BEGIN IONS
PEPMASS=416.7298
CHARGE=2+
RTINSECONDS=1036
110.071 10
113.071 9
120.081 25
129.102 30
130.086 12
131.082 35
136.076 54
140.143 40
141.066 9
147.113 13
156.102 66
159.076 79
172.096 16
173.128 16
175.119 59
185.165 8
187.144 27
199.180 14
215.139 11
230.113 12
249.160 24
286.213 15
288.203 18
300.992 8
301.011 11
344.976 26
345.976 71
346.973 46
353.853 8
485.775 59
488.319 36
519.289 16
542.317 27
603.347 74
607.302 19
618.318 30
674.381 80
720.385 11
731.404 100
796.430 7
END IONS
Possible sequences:
1. TGADK[Lactyl]LR (prob. 90%)
Calculated monoisotopic mass: 831.4450 Da
Precursor mass error: +0.0 ppm
Intensity explained: 41%
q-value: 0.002
Marked peaks: 131.082 = a2; 141.066 = b2-H2O; 159.076 = b2; 175.119 = y1; 230.113 = b3; 288.203 = y2; 488.319 = y3; 603.347 = y4; 674.381 = y5; 731.404 = y6

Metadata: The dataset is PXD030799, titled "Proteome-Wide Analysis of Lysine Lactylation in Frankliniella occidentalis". The sample is from Frankliniella sp. BIOUG14947-G11. Whole thrips ground in liquid nitrogen, urea lysis, TCA precipitation, trypsin digestion, anti-L-lactyllysine antibody immunoaffinity enrichment; nanoLC reversed-phase C18, 60 min gradient, Orbitrap data-dependent MS/MS (HCD). Sample conditions: material: whole insect; extract: anti-lactyllysine immunoaffinity enrichment. Proteins were digested with trypsin. Mass spectrometer Q Exactive HF, fragmentation HCD.